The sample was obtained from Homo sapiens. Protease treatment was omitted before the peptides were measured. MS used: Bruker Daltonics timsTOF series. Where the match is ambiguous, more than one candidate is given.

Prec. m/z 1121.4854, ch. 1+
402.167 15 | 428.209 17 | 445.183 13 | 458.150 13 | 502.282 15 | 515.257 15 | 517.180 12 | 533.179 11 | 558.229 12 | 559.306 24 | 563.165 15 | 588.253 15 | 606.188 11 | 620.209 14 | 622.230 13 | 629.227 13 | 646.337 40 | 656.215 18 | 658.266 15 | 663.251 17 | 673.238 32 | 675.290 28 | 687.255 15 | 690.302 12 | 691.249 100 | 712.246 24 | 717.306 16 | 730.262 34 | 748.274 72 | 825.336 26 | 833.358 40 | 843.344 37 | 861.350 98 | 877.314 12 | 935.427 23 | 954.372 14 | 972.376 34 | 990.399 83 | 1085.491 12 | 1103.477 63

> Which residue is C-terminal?
Leucine or isoleucine, symbol L/I.

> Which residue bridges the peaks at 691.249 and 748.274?
They sit 57.025 apart, and that matches glycine (G) (residue mass 57.021).

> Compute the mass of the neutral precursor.
Mass (neutral) 1120.478 Da, computed as (m/z − 1.00728) × 1.

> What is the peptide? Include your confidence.
GESSDSGAGLEL
Confidence: near certain, 99%
Alternatives: none

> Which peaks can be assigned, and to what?
y5 (502.28) | y6 (559.31) | y7 (646.34) | y10 (935.43) | b7 (620.21) | b8 (691.25) | b9 (748.27) | b10 (861.35) | b11 (990.40) | b8-H2O (673.24) | b9-H2O (730.26) | b10-H2O (843.34) | b11-H2O (972.38) | a8 (663.25) | a10 (833.36) | p-H2O (1103.48)

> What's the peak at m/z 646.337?
m/z 646.337 represents y7, namely the last 7 residues (SGAGLEL), charge 1+.